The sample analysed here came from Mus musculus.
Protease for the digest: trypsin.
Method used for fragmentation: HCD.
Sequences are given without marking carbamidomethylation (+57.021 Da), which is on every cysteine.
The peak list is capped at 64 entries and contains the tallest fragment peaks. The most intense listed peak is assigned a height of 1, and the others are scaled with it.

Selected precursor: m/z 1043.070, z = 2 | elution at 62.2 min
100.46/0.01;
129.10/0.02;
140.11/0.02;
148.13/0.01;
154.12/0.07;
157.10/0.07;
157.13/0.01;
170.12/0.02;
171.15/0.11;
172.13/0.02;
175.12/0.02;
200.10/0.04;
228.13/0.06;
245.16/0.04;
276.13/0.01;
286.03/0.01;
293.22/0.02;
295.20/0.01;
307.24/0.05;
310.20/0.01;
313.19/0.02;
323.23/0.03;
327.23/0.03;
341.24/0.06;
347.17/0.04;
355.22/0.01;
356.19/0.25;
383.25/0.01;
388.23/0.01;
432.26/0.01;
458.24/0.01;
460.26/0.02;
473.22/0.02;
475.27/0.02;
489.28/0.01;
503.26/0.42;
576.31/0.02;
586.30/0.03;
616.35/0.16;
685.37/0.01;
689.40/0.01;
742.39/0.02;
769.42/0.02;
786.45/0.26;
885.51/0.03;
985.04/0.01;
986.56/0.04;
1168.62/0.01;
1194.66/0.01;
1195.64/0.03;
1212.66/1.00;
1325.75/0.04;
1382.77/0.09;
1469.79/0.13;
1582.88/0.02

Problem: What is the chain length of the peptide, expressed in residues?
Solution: Its length is 19 residues.

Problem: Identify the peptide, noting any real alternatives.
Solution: [Carbamyl]-IAQFLSGIPETVPLSTVNR - probable, 90%

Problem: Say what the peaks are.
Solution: 175.12 [y1], 388.23 [y3], 489.28 [y4], 576.31 [y5], 689.40 [y6], 786.45 [y7], 885.51 [y8], 986.56 [y9], 1212.66 [y11], 1325.75 [y12], 1382.77 [y13], 1469.79 [y14], 1582.88 [y15], 157.10 [b1], 228.13 [b2], 356.19 [b3], 503.26 [b4], 616.35 [b5], 769.42 [y7-NH3], 1194.66 [y11-H2O], 1195.64 [y11-NH3], 685.37 [b6-H2O], 742.39 [b7-H2O], 129.10 [a1], 475.27 [a4], 200.10 [int(AQ)], 276.13 [int(QF)], 347.17 [int(AQF)], 460.26 [int(AQFL)]

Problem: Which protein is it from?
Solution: 3-ketoacyl-CoA thiolase A, peroxisomal (Acaa1a, Q921H8), residues 103 to 121; the same sequence is also encoded elsewhere (other genes: 1).

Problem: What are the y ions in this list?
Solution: y1, y3, y4, y5, y6, y7, y8, y9, y11, y12, y13, y14 and y15.

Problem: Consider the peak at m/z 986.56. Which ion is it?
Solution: The annotation at m/z 986.56 is y9, which stands for the last 9 residues (TVPLSTVNR), charge 1+.

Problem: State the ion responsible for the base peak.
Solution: Ion y11 is the peak at m/z 1212.66: the last 11 residues (PETVPLSTVNR), charge 1+.